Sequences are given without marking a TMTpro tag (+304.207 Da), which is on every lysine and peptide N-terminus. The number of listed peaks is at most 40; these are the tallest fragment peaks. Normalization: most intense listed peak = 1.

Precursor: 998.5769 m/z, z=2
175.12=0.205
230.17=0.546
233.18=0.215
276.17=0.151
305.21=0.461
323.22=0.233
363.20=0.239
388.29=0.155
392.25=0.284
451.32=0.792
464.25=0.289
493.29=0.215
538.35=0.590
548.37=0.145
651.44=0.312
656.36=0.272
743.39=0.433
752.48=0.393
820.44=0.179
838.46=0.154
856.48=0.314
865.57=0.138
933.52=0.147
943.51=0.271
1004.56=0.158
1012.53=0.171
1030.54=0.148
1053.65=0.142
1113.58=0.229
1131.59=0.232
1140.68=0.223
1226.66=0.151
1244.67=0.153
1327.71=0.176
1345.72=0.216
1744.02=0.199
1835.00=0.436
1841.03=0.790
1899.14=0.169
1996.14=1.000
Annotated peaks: 451.32 = y1, 538.35 = y2, 651.44 = y3, 752.48 = y4, 865.57 = y5, 1053.65 = y7, 1140.68 = y8, 392.25 = b1, 493.29 = b2, 656.36 = b3, 743.39 = b4, 856.48 = b5, 943.51 = b6, 1030.54 = b7, 1131.59 = b8, 1244.67 = b9, 1345.72 = b10, 838.46 = b5-H2O, 1012.53 = b7-H2O, 1113.58 = b8-H2O, 1226.66 = b9-H2O, 1327.71 = b10-H2O, 1996.14 = precursor, 305.21 = tag ion
Best candidate: STYSLSSTLTLSK
Match confidence: almost certain
Not ruled out: none
Calculated monoisotopic mass: 1995.1385 Da; Precursor error: +0.4 ppm; Matched intensity: 64%; Neutral mass: 1995.139 Da; Cleavage: one end was not made by the enzyme; Order taken from the database: none

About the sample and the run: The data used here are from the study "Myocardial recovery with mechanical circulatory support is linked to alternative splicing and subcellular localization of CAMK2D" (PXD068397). Sample source (organism): Homo sapiens. The protease here was trypsin. Mass spectrometer: Q Exactive HF-X. Processing: isotope clusters collapsed and converted to charge 1; other peaks left as measured.